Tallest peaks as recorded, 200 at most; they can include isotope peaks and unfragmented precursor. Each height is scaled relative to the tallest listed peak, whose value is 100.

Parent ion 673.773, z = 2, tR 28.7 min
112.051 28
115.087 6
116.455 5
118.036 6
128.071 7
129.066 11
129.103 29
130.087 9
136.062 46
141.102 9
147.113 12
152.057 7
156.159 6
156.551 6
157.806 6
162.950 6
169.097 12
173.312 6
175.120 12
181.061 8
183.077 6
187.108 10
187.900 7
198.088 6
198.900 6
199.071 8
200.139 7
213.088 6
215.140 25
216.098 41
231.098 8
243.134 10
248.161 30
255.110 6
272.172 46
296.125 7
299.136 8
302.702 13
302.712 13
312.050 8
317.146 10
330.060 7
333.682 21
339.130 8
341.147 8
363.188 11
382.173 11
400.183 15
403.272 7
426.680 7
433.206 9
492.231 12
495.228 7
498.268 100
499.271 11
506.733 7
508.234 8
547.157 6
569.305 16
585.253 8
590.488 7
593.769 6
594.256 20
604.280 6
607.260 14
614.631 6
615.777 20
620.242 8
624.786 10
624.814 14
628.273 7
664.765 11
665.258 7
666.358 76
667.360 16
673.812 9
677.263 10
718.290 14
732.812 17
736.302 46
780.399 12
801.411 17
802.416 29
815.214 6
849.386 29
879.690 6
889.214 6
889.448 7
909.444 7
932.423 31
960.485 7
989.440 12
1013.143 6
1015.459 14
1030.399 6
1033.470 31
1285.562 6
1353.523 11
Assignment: TNTT(+79.97)IEDEDTK [confident, 98%]
Calculated mass: 1345.5286 Da
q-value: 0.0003
Protein match: Calcium/calmodulin-dependent protein kinase type II subunit alpha (CAMK2A, Q9UQM7)
Protein positions: 334-344
Precursor neutral mass: 1345.531 Da
Order not shown by the fragments: T1-N2
Fragment assignments:
- 147.113: y1
- 248.161: y2
- 363.188: y3
- 492.231: y4
- 607.260: y5
- 736.302: y6
- 849.386: y7
- 1030.399: y8
- 216.098: b2
- 317.146: b3
- 129.103: y1-H2O
- 130.087: y1-NH3
- 718.290: y6-H2O
- 932.423: y8-H3PO4
- 1033.470: y9-H3PO4
- 198.088: b2-H2O
- 199.071: b2-NH3
- 299.136: b3-H2O
- 400.183: b4-H3PO4
- 624.786: p-H3PO4++
- 664.765: p-H2O++
- 665.258: p-NH3++

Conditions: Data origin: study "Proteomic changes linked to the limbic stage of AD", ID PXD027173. The biological source of the sample is Homo sapiens. Sample conditions: material: brain tissue, hippocampal formation; clinical group: Alzheimer's disease (Braak stage III-IV); extract: Fe(III)-IMAC phosphopeptide enrichment. Proteins were digested with trypsin. Acquisition: HCD on Q Exactive HF.